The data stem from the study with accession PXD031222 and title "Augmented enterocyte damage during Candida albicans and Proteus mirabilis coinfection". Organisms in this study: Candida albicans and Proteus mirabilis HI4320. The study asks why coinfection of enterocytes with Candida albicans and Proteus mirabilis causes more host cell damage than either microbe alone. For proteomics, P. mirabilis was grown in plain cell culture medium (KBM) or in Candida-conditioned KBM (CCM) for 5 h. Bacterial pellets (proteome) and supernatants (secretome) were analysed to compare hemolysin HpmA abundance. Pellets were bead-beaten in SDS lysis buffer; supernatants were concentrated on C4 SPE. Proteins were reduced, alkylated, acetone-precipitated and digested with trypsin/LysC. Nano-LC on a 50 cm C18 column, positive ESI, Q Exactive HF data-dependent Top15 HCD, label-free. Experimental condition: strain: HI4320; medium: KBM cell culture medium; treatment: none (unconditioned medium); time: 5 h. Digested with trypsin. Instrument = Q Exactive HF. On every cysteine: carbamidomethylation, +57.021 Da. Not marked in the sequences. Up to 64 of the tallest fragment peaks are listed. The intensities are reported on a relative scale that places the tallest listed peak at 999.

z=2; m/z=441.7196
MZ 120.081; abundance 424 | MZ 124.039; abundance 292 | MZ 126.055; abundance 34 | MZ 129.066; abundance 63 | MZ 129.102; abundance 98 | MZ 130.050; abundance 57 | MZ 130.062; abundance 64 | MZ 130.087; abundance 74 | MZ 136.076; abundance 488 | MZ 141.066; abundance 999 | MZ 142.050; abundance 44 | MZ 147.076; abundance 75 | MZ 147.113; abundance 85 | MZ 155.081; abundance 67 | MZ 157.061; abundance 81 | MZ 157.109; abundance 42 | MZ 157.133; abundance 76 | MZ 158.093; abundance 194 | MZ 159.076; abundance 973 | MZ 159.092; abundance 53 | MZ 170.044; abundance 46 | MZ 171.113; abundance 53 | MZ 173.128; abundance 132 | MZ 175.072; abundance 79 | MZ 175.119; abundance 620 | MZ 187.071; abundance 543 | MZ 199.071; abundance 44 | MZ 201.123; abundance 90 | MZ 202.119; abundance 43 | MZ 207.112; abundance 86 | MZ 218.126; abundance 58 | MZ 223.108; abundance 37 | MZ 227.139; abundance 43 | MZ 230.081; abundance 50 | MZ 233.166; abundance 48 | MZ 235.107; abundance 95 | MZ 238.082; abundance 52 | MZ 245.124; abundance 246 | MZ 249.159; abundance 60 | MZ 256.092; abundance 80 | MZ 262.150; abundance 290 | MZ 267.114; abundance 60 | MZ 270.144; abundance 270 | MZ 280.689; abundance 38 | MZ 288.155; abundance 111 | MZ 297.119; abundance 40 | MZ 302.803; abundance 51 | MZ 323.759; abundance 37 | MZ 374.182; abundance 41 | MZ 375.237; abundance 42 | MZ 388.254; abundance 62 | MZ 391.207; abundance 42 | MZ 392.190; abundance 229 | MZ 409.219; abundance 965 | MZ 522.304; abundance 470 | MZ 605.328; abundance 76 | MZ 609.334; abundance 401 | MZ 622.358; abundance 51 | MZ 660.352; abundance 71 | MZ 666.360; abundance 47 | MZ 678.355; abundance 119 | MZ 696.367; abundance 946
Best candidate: GESSLFSR, probability 0.99
Modifications: none
Monoisotopic mass: 881.4243 Da
Bond coverage: 6 of 7
Protein's organism: Proteus mirabilis
Precursor neutral mass: 881.425 Da
Order not shown by the fragments: G1-E2
Annotated peaks:
mz,ion
175.119,y1+ +R
262.150,y2+ +S
409.219,y3+ +F
522.304,y4+ +L
609.334,y5+ +S
696.367,y6+ +S
187.071,b2+ +GE
157.109,y1-H2O+
158.093,y1-NH3+
245.124,y2-NH3+
391.207,y3-H2O+
392.190,y3-NH3+
678.355,y6-H2O+
256.092,b3-H2O+
159.076,a2+
147.076,internal SS-CO
157.061,internal SS-H2O
173.128,internal SL-CO
175.072,internal SS
201.123,internal SL
207.112,internal FS-CO
235.107,internal FS
270.144,internal SSL-H2O
288.155,internal SSL
120.081,imm. F